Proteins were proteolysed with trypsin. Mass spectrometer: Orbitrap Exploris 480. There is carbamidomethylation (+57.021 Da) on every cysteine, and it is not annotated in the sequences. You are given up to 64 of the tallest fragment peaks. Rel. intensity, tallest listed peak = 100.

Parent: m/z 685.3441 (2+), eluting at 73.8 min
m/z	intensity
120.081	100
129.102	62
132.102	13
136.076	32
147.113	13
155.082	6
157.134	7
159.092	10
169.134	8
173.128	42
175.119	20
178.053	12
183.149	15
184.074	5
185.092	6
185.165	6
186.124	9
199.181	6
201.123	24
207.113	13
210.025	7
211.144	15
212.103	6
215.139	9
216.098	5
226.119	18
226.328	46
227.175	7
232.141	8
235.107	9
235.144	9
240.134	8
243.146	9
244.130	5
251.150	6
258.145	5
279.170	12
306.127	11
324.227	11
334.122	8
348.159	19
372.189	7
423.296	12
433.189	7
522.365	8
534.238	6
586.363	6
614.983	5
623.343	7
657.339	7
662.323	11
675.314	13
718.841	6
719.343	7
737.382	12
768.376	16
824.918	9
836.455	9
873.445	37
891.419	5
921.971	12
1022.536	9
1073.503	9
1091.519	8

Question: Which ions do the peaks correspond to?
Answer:
ion	m/z
y1 +L	132.102
y2 +F	279.170
y5 +KES	623.343
y6 +N	737.382
y7 +V	836.455
y8 +W	1022.536
b2 +SL	201.123
b3 +M(+15.99)	348.159
b4 +W	534.238
b9	1091.519
b9-H2O	1073.503
a2	173.128
internal-NKE	372.189
internal-M(+15.99)WV	433.189
imm(F)	120.081
imm(W)	159.092

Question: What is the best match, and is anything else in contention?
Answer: SLM(+15.99)WVNKESFL
Estimated probability: 0.99

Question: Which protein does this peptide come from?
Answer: CB1 cannabinoid receptor-interacting protein 1 (Cnrip1, Q5M7A7), residues 154 to 164; the same sequence is also encoded elsewhere (other genes: 1).